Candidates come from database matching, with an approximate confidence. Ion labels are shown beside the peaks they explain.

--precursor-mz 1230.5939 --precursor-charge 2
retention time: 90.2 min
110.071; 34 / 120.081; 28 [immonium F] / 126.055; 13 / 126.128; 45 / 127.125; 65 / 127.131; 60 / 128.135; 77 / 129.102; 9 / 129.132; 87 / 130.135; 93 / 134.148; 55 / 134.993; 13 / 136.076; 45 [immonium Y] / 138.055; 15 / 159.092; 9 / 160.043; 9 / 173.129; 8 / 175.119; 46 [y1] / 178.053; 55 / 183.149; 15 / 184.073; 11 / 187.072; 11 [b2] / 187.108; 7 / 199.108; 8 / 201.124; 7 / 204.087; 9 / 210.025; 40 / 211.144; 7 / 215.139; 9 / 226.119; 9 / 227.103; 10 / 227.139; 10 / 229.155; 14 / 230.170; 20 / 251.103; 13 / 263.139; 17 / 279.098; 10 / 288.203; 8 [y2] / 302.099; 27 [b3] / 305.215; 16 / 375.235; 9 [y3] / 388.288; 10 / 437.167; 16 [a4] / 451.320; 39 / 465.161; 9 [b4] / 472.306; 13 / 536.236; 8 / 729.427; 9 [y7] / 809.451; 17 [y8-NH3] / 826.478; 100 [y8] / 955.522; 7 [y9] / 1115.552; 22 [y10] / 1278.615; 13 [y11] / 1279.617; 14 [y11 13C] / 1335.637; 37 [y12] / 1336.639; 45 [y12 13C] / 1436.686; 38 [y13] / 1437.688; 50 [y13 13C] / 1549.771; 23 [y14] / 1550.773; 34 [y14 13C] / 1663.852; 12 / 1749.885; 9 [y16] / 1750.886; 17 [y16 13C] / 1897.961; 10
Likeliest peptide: GEDYVFSLLTGYC(+57.02)EPPTGVSLR (confident)
Modifications: carbamidomethylation on C13; Chemical formula: C110H166N26O36S; Monoisotopic mass: 2459.1679 Da; Cleavages seen: 15 of 21; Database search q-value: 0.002; Protein's organism: Mus musculus; Neutral mass: 2459.173 Da

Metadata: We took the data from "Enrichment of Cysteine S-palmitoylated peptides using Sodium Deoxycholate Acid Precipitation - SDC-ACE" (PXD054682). Organisms in this study: Acyrthosiphon pisum and Mus musculus. Conditions of this sample: material: tissue membrane protein fraction (pooled TMT mix of six tissues); tmt channels: kidney, heart, brain, liver, brown adipose tissue, white adipose tissue (2 replicates each), tissue mixture; extract: SDC-ACE enriched de-palmitoylated peptides; method: TMTpro labelling, high pH RP fractionation, Orbitrap Exploris 480, HCD; fraction: high pH fraction 03. Digestion of the proteins employed trypsin. Fragmentation: HCD.